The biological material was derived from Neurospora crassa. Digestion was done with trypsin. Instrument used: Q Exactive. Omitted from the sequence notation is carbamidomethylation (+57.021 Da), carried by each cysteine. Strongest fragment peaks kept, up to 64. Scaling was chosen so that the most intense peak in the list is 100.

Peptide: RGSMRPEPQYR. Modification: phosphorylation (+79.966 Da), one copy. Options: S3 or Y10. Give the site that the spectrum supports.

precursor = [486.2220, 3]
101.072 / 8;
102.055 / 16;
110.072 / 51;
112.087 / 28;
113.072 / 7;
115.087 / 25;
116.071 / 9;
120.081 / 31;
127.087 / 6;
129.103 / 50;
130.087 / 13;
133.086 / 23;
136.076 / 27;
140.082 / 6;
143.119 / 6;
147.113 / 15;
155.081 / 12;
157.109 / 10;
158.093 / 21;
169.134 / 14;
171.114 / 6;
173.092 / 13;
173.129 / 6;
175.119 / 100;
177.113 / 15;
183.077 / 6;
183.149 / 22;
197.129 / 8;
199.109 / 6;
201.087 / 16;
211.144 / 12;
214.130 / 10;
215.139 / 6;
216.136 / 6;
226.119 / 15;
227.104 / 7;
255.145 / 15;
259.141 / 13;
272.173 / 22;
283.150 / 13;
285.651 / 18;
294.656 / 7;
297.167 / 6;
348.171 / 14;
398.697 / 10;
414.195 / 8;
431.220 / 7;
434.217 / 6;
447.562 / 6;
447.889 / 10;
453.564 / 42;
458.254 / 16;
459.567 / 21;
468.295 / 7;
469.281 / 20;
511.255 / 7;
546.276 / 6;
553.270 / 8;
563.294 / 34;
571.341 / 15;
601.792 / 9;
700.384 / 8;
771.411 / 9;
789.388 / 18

The modification lies on S3, hence RGS[+79.9663]MRPEPQYR. Putting the modification on S3 matches y4+ at 563.294 and y6+ at 789.388; putting it on Y10 does not.

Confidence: 0.99
Explained peaks: 101.072 [imm(Q)], 102.055 [imm(E)], 112.087 [imm(R-NH3)], 136.076 [imm(Y)], 157.109 [y1-H2O+], 158.093 [y1-NH3+], 175.119 [y1+], 214.130 [b2+], 283.150 [b3-H3PO4+], 285.651 [b5-H3PO4++], 398.697 [b7-H3PO4++], 414.195 [b4-H3PO4+], 453.564 [precursor-H3PO4+++], 511.255 [b9-H3PO4++], 546.276 [y4-NH3+], 563.294 [y4+], 601.792 [y10-H3PO4++], 789.388 [y6+]